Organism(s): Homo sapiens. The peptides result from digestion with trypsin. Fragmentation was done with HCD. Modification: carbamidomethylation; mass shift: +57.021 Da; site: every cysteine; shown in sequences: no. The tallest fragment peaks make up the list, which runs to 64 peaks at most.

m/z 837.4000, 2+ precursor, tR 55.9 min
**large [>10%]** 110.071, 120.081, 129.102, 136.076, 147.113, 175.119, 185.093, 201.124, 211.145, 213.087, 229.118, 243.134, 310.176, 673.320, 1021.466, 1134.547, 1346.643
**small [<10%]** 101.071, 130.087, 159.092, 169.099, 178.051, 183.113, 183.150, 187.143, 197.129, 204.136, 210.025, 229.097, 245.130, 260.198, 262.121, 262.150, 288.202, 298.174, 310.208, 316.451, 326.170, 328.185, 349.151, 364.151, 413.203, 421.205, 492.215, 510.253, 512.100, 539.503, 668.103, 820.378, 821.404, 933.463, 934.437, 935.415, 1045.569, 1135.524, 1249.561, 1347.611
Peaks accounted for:
y(1) +K: 147.113
y(2) +Y: 310.176
y(4) +AQ(+0.98): 510.253
y(5) +Y: 673.320
y(6) +F: 820.378
y(7) +N: 934.437
y(8) +S: 1021.466
y(9) +L: 1134.547
y(10) +D: 1249.561
y(11) +P: 1346.643
b(2) +DL: 229.118
b(3) +V: 328.185
y(1)-H2O: 129.102
y(1)-NH3: 130.087
y(3)-H2O: 421.205
b(12)-NH3: 1347.611
a(2): 201.124
int. PD-CO: 185.093
int. VP: 197.129
int. PD: 213.087
int. NF: 262.121
int. PDL: 326.170
int. SNF: 349.151
int. YAQ(+0.98): 364.151
int. PDLS: 413.203
Imm-F: 120.081
Imm-Y: 136.076
Ranking: {"DLVPDLSNFYAQ(+0.98)YK": "90%"}
Chemical formula: C78H112N16O25 | Precursor mass error: -7.8 ppm | Matched intensity: 76% | Cleavages seen: 11 of 13 | Source protein: Succinate dehydrogenase [ubiquinone] iron-sulfur subunit, mitochondrial (SDHB, P21912) | Protein positions: 138-151 | Species: Homo sapiens | Neutral mass: 1672.785 Da